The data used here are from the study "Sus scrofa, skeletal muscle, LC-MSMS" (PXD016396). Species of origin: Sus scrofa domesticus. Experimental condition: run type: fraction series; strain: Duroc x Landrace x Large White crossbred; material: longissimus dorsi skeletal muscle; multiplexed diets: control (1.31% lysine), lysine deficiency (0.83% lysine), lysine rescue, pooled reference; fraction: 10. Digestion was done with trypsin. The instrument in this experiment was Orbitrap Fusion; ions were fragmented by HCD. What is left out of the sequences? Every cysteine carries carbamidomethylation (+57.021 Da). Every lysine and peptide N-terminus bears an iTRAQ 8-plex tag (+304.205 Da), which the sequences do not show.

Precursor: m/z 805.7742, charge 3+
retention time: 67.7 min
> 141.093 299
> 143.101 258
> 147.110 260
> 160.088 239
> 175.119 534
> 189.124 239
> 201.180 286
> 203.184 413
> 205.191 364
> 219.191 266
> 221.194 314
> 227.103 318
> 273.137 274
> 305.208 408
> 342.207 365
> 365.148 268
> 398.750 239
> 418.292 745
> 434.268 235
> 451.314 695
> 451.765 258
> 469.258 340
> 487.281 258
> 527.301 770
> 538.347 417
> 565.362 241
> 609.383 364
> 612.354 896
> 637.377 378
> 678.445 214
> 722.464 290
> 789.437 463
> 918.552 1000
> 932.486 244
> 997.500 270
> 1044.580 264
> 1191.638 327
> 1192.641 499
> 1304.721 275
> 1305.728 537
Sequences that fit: {"AAAEAALAAVQALEAGLSAEQR": 0.60, "anything else": 0.40}
Measured neutral mass: 2414.301 Da
What each peak is: 175.119 y1; 789.437 b6; 1044.580 b9